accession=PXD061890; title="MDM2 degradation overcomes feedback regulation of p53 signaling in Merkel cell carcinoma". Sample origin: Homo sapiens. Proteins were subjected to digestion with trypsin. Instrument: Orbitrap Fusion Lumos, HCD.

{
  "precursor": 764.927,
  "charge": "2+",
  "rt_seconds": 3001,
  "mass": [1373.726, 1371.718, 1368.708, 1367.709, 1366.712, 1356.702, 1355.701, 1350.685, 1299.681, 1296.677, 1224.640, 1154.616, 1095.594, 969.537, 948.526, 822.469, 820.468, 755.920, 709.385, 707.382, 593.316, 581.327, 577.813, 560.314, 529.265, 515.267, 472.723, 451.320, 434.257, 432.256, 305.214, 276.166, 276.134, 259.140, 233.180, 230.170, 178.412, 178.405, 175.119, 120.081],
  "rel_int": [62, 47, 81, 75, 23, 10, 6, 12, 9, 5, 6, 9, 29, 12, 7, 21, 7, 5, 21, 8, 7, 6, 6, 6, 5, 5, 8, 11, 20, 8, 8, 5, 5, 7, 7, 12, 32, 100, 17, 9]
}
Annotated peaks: y1 at 175.119; y2 at 276.166; y4 at 432.256; y5 at 560.314; y6 at 707.382; y7 at 820.468; y8 at 948.526; y9 at 1095.594; b1 at 434.257; b2 at 581.327; b3 at 709.385; b4 at 822.469; b5 at 969.537; b7 at 1154.616; y2-NH3 at 259.140; p-H2O 2+ at 755.920; imm(F) at 120.081; intact tag at 305.214
Leading candidate: [TMTpro]-EFQLFQGVTR [99%]
Modifications: a TMTpro tag on the N-terminus | Chemical formula: C64[13C]7H110N16[15N]2O19 | Calculated mass: 1527.8370 Da | Intensity explained: 28% | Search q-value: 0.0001 | Protein: tRNA (cytidine(32)/guanosine(34)-2'-O)-methyltransferase (FTSJ1, Q9UET6) | Stretches of unproven order: none